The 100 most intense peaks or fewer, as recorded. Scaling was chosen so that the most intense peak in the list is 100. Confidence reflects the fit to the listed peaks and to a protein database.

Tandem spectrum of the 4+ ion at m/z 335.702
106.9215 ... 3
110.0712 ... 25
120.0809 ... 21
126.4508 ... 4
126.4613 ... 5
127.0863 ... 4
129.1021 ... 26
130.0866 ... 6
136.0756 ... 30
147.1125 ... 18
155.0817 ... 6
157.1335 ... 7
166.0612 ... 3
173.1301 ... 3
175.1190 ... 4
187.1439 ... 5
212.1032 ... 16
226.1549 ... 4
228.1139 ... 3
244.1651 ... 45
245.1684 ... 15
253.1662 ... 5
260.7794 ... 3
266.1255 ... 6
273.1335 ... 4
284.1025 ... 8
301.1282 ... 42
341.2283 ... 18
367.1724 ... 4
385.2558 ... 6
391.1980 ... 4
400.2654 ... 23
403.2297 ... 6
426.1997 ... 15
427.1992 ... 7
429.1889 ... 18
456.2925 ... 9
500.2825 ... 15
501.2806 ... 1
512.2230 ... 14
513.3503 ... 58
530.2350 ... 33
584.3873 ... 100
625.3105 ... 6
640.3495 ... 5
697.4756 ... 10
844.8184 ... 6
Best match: LYHQTLAIRPK
How sure: confident
Formula: C62H102N18O15
Explained intensity: 72%
Bonds covered: 6 of 10
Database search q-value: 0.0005
Protein match: Class E vacuolar protein-sorting machinery protein HSE1 (SMACR_03471, A0A8S8ZXP3)
Neutral mass: 1338.779 Da
Residues the ladder does not order: L1-T5
Interpreted peaks: 584.3873 [y5] | 513.3503 [y4] | 244.1651 [y2] | 301.1282 [int YH] | 530.2350 [int YHQT] | 136.0756 [immonium Y] | 129.1021 [y1-H2O] | 110.0712 [immonium H] | 400.2654 [y3] | 147.1125 [y1] | 429.1889 [int YHQ] | 341.2283 [int AIR] | 245.1684 [y2 iso1] | 697.4756 [y6] | 266.1255 [int HQ] | 625.3105 [b5-H2O] | 130.0866 [y1-NH3] | 273.1335 [int YH-CO] | 226.1549 [y2-H2O] | 367.1724 [int HQT]

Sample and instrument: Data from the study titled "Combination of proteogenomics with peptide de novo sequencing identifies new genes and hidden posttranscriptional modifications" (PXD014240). The sample was obtained from Sordaria macrospora. Experimental condition: strain: R19027 (wild type); genotype: wild type; genome: PRJNA391581; material: mycelium; time: 7 days; medium: BMM liquid medium; method: trypsin digestion, pH 8. The protease used was trypsin.